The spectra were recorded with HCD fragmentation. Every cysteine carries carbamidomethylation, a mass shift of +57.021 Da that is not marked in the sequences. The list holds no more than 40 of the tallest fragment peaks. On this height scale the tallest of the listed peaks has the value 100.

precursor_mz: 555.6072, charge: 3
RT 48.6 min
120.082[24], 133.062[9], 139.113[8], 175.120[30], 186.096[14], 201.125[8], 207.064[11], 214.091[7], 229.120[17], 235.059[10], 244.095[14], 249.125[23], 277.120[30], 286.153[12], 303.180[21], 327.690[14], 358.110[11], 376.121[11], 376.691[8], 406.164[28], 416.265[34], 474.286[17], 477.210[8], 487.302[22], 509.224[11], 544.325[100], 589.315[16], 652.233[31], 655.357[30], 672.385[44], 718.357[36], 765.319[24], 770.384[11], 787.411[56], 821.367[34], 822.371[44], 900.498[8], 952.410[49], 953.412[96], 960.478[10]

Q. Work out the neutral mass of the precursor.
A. 1663.800 Da, obtained as 3 × (m/z − 1.00728).

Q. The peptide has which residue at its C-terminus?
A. Arginine, R.

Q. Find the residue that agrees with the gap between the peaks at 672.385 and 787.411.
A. Delta = 115.026; match: aspartate (D) (residue mass 115.027).

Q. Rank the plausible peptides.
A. {"FEEMDILDQGALQR": "confident, 99%"}

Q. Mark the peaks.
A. 120.082: imm. F | 175.120: y1 | 201.125: internal DI-CO | 229.120: internal DI | 244.095: internal DQ | 249.125: a2 | 277.120: b2 | 286.153: y2-NH3 | 303.180: y2 | 358.110: internal EMD-H2O | 376.121: internal EMD | 406.164: b3 | 416.265: y3 | 487.302: y4 | 544.325: y5 | 652.233: b5 | 655.357: y6-NH3 | 672.385: y6 | 765.319: b6 | 770.384: y7-NH3 | 787.411: y7 | 900.498: y8